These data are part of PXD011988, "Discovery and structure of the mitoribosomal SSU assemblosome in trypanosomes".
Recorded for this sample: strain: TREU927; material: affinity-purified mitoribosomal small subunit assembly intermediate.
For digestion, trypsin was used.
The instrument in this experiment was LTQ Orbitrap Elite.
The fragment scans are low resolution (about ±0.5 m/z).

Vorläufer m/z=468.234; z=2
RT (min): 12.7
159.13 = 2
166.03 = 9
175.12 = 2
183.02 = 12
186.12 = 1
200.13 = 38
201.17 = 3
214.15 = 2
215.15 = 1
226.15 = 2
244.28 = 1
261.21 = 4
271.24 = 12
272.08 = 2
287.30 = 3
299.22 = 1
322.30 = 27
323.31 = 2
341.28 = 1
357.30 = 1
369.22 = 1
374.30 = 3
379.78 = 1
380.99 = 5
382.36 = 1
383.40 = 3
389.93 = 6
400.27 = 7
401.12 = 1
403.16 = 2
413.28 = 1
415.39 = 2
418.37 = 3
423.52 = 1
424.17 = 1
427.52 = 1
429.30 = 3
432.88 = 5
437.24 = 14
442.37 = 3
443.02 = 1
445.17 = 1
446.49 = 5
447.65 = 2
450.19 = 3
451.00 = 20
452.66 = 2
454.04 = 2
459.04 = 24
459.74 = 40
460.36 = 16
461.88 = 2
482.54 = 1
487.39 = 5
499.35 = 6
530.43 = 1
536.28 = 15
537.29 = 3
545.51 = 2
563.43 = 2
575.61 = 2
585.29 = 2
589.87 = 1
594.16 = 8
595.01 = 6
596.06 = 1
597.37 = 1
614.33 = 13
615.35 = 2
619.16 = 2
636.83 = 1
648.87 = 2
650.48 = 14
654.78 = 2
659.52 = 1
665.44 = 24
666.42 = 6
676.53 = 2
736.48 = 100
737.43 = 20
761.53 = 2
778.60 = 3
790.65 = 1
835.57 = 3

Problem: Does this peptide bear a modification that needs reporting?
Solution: The answer is no.

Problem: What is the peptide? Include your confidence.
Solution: AQAEVDFR (99%)

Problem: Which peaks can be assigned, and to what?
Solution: b2-NH3 183.02 | b2 200.13 | b3 271.24 | y2 322.30 | b4 400.27 | b4 iso1 401.12 | y7++ 432.88 | y3 437.24 | b5 499.35 | y4 536.28 | y4 iso1 537.29 | b6 614.33 | b6 iso1 615.35 | y5 665.44 | y5 iso1 666.42 | y6 736.48 | y6 iso1 737.43 | b7 761.53

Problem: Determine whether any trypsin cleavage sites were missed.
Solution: None were missed.